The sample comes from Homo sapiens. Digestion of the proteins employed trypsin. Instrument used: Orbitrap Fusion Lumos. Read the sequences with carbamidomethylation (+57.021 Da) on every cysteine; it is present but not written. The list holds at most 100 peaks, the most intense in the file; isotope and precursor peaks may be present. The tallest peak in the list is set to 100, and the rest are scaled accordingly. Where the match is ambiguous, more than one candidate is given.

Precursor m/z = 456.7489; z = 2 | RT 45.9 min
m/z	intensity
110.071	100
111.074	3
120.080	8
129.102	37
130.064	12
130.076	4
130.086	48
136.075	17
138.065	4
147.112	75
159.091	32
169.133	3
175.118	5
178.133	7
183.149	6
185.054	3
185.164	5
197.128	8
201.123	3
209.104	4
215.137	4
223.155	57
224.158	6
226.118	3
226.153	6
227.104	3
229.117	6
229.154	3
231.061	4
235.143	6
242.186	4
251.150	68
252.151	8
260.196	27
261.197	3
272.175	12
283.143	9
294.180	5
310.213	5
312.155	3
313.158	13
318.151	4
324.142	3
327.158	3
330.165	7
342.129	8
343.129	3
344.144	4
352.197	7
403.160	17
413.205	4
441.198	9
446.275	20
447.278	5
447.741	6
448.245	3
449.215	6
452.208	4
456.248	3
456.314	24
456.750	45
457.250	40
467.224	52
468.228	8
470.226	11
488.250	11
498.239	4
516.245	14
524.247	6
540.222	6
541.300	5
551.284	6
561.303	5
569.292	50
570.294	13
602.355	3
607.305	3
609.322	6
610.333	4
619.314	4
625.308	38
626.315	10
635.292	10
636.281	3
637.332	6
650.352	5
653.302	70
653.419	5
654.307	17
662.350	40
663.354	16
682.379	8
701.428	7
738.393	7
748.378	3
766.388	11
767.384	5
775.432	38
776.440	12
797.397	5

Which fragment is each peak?
147.11 y1; 260.20 y2; 446.28 y3; 561.30 y4; 662.35 y5; 775.43 y6; 251.15 b2; 352.20 b3; 467.22 b4; 653.30 b5; 327.16 b5^2+; 766.39 b6; 129.10 y1-18; 130.09 y1-17; 242.19 y2-18; 449.22 b4-18; 635.29 b5-18; 318.15 b5-18^2+; 748.38 b6-18; 223.16 a2; 625.31 a5; 738.39 a6; 447.74 prec-18^2+; 456.75 prec^2+; 197.13 LT-18 internal; 215.14 LT internal; 312.16 LTD-18 internal; 330.17 LTD internal; 403.16 TDW internal; 516.25 LTDW internal; 110.07 H immonium; 159.09 W immonium; 111.07 H immonium isotope; 224.16 a2 isotope; 252.15 b2 isotope; 261.20 y2 isotope; 447.28 y3 isotope; 448.25 prec-18^2+ isotope; 457.25 prec^2+ isotope; 468.23 b4 isotope; 626.32 a5 isotope; 654.31 b5 isotope; 663.35 y5 isotope; 767.38 b6 isotope; 776.44 y6 isotope

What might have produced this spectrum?
- HLTDWIK - high